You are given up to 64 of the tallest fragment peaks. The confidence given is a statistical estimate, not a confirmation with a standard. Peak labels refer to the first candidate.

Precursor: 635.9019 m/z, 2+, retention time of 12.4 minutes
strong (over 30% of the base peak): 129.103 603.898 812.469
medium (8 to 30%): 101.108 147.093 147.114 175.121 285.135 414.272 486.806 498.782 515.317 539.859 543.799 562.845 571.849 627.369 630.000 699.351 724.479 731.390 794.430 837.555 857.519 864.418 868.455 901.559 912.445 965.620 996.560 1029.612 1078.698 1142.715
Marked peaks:
101.108	a1
129.103	y1-H2O
147.114	y1
414.272	y4
486.806	y9++
515.317	y10++
562.845	b11++
571.849	y11++
603.898	precursor-CH4SO++
837.555	y8-CH4SO
857.519	b8
901.559	y8
965.620	y10-CH4SO
1029.612	y10
1078.698	y11-CH4SO
1142.715	y11
Candidates: {"KLGALM[+15.9949]VKPGLK": 0.99}
Modifications: oxidation on M6 | Backbone bonds with an ion: 6 of 11 | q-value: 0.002 | Protein: Phosphate acyltransferase (plsX, A0A8S0X0R7) | Organism: Acididesulfobacillus acetoxydans | Measured neutral mass: 1269.789 Da | Residues the ladder does not order: L5-K8, P9-L11

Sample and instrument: The sample analysed here came from Acididesulfobacillus acetoxydans. Enzymatic digestion was performed using trypsin. Run on Orbitrap Exploris 480, fragmented with HCD.